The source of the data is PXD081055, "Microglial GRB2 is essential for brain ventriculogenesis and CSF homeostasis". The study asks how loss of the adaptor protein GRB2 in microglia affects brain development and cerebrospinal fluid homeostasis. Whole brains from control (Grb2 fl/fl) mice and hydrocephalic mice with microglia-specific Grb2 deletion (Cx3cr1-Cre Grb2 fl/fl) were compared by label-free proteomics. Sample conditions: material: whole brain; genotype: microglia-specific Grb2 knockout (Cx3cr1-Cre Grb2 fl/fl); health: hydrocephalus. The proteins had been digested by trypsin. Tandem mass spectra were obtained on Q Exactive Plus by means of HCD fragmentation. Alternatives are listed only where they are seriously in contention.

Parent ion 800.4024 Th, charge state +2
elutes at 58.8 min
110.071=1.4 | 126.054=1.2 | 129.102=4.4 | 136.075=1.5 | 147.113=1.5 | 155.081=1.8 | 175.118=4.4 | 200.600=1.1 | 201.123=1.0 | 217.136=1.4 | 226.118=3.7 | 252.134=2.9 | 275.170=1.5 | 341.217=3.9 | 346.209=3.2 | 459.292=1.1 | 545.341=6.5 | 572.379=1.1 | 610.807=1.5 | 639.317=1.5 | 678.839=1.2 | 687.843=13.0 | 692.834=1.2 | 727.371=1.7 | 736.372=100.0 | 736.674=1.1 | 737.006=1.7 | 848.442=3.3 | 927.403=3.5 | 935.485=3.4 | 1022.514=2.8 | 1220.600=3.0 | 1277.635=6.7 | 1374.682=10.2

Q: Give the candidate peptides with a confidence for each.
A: GAPPGPTSSTSDLSGIR (confidence 99%)

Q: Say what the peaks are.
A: 175.12: y1, 545.34: y5, 848.44: y8, 935.49: y9, 1022.51: y10, 1220.60: y12, 610.81: y12 2+, 1277.64: y13, 639.32: y13 2+, 1374.68: y14, 687.84: y14 2+, 736.37: y15 2+, 226.12: b3, 678.84: y14-H2O 2+, 727.37: y15-H2O 2+, 155.08: PG internal, 201.12: LS internal, 252.13: PPG internal

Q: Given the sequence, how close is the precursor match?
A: Compared with the calculated m/z (800.4023), the error amounts to +0.1 ppm.